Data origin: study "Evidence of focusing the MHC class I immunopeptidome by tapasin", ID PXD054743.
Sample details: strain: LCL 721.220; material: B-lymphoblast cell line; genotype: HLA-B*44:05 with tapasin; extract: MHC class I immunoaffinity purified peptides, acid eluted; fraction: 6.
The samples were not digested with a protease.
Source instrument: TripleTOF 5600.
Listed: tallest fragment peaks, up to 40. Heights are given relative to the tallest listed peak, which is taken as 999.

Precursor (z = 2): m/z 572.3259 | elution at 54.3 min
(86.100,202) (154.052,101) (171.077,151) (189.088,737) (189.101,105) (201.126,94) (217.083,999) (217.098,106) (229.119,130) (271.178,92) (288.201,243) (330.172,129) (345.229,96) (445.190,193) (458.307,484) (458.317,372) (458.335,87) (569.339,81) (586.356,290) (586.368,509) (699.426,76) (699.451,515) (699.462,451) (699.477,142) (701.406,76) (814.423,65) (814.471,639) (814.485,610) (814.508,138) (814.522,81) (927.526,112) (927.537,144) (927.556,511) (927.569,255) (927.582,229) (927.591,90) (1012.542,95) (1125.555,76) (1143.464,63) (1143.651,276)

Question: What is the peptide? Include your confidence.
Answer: {"SELDLQGIRI": "99%"}

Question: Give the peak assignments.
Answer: a2 at 189.088, b2 at 217.083, int. LD at 229.119, y2-NH3 at 271.178, y2 at 288.201, b3 at 330.172, b4 at 445.190, y4 at 458.307, y5-NH3 at 569.339, y5 at 586.368, y6 at 699.451, y7 at 814.485, y8 at 927.556, b9 at 1012.542

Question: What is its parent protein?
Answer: Protein canopy homolog 2 (CNPY2, Q9Y2B0), residues 116 to 125.

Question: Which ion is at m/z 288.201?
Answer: m/z 288.201 is identified as y2, representing the last 2 residues (RI), charge 1+.

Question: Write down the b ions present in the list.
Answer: b2, b3, b4 and b9.

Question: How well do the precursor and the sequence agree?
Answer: Theoretical m/z = 572.3220, thus error = +6.7 ppm.